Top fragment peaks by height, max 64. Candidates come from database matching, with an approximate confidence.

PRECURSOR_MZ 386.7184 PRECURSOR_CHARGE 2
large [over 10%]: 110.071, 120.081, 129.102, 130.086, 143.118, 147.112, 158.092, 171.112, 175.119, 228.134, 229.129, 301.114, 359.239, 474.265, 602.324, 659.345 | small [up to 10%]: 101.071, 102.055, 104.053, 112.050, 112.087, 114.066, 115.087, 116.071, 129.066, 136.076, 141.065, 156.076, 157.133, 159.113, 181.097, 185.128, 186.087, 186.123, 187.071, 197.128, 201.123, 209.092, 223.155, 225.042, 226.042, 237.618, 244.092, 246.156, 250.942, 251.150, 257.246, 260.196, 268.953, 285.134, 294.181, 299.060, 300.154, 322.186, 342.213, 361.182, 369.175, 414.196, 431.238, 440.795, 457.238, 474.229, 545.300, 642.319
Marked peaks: y1 at 175.119 | y3 at 359.239 | y4 at 474.265 | y5 at 545.300 | y6 at 659.345 | b2 at 228.134 | b4 at 414.196 | y1-NH3 at 158.092 | y3-NH3 at 342.213 | y4-NH3 at 457.238 | y6-NH3 at 642.319 | DAL internal at 300.154 | NAD internal at 301.114 | immonium R-NH3 at 112.087
Call: LNADALR, high, 95%
Mods: none
Chemical formula: C32H57N11O11
Share of listed intensity explained: 43%
Residues whose order the peaks leave open: A5-L6

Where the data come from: Digested with trypsin.